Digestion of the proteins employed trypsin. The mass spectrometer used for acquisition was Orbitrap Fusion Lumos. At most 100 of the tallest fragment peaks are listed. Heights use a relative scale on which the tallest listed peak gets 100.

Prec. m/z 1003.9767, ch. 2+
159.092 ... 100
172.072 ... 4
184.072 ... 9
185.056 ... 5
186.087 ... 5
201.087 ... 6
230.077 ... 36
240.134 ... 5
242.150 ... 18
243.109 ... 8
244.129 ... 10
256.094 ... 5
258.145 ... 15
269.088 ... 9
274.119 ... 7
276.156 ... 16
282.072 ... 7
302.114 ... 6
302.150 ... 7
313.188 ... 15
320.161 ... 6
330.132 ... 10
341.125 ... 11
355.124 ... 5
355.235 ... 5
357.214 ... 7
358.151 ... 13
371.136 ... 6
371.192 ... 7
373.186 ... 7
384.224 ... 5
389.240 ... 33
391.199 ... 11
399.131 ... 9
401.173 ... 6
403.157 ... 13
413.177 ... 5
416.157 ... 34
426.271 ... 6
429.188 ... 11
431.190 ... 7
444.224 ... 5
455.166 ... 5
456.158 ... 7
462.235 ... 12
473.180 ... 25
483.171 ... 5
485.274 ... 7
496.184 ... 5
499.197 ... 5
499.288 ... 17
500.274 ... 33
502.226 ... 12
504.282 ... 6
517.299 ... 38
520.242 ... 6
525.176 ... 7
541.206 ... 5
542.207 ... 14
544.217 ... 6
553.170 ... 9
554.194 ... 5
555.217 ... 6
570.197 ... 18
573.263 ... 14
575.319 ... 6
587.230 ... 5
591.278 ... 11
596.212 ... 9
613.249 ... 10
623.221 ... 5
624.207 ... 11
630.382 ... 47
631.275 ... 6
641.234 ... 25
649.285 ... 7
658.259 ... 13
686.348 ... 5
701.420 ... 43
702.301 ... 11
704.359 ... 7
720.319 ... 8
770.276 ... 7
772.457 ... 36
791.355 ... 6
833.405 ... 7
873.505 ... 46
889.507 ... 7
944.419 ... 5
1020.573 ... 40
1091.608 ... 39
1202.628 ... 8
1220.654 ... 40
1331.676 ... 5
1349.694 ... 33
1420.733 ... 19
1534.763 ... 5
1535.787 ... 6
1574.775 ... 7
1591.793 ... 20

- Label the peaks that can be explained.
  imm. W (159.09), internal GN (172.07), internal NA (186.09), internal AE (201.09), b2 (230.08), internal LQ (242.15), internal GNA (243.11), internal TAA (244.13), y2-H2O (258.15), internal DW-CO (274.12), y2 (276.16), internal DW (302.11), internal AFT-H2O (302.15), internal ALQ (313.19), internal AFT (320.16), internal AEE (330.13), internal LQL (355.24), internal TAAL (357.21), internal WGN (358.15), internal QLE (371.19), internal AALQ (384.22), y3 (389.24), internal AFTA (391.20), b3-NH3 (399.13), b3 (416.16), internal ALQL (426.27), internal WGNA (429.19), b4-H2O (455.17), b4 (473.18), y4-H2O (499.29), y4-NH3 (500.27), y4 (517.30), b5-NH3 (570.20), y5 (630.38), b6-NH3 (641.23), b6 (658.26), y6 (701.42), b7-NH3 (770.28), y7 (772.46), y8 (873.51), y9 (1020.57), y10 (1091.61), y11 (1220.65), y12-H2O (1331.68), y12 (1349.69), y13 (1420.73), y14 (1534.76), y15-NH3 (1574.78), y15 (1591.79)

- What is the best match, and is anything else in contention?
  NDWGNAEEAFTAALQLEK (prob. 99%)

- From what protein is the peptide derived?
  Ferritin (g.20343, A0A1B6EVQ9, Cuerna arida), residues 89 to 106.

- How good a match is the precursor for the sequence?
  The theoretical m/z is 1003.9763, which gives an error of +0.4 ppm.

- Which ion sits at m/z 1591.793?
  For m/z 1591.793, the assignment is y15: the last 15 residues (GNAEEAFTAALQLEK), charge 1+.